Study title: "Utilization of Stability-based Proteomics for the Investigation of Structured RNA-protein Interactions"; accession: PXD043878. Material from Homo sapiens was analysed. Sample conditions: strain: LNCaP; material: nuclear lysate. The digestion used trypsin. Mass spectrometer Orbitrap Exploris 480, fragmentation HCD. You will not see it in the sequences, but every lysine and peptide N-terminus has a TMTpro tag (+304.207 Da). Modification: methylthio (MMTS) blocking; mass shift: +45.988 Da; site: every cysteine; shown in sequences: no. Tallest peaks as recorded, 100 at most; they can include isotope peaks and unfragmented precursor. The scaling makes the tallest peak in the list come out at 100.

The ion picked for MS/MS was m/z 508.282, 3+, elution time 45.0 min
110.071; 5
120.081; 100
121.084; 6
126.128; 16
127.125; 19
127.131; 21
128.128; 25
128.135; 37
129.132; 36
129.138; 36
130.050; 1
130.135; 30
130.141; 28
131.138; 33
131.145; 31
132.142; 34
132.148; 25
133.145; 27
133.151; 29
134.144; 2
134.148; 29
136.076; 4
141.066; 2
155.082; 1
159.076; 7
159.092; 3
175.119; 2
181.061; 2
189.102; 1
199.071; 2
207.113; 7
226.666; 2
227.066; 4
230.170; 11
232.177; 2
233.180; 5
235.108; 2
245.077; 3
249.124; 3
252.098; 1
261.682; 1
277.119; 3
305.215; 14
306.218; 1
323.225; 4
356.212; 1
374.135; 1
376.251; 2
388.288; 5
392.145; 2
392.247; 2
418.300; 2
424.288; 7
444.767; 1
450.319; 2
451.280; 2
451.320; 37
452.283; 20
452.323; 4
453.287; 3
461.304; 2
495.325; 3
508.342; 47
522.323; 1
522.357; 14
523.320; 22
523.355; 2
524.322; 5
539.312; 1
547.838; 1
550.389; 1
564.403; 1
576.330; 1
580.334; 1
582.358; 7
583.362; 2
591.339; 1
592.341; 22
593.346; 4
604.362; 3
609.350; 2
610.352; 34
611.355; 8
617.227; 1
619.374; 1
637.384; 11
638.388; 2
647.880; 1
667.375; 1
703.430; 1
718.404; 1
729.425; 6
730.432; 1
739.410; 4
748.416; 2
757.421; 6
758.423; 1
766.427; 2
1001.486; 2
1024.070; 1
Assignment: FASFEDAK [99%]
Formula: C58[13C]14H109N11[15N]4O20
Theoretical neutral mass: 1521.8324 Da
Intensity explained: 86%
Bond coverage: 7 of 7
Order not shown by the fragments: none
Peaks accounted for:
451.320  y1 +K
522.357  y2 +A
261.682  y2(2+)
637.384  y3 +D
766.427  y4 +E
452.283  b1 +F
523.320  b2 +A
610.352  b3 +S
757.421  b4 +F
1001.486  b6 +ED
619.374  y3-H2O
748.416  y4-H2O
592.341  b3-H2O
739.410  b4-H2O
424.288  a1
495.325  a2
582.358  a3
729.425  a4
141.066  int(AS-H2O)
159.076  int(AS)
207.113  int(SF-CO)
227.066  int(ED-H2O)
235.108  int(SF)
245.077  int(ED)
249.124  int(FE-CO)
277.119  int(FE)
374.135  int(FED-H2O)
392.145  int(FED)
120.081  immonium F
305.215  tag ion
126.128  tag reporter
127.125  tag reporter
127.131  tag reporter
128.128  tag reporter
128.135  tag reporter
129.132  tag reporter
129.138  tag reporter
130.135  tag reporter
130.141  tag reporter
131.138  tag reporter
131.145  tag reporter
132.142  tag reporter
132.148  tag reporter
133.145  tag reporter
133.151  tag reporter
134.144  tag reporter
134.148  tag reporter
121.084  immonium F iso1
306.218  tag ion iso1
452.323  y1 iso1
453.287  b1 iso1
523.355  y2 iso1
524.322  b2 iso1
583.362  a3 iso1
593.346  b3-H2O iso1
611.355  b3 iso1
638.388  y3 iso1
730.432  a4 iso1
758.423  b4 iso1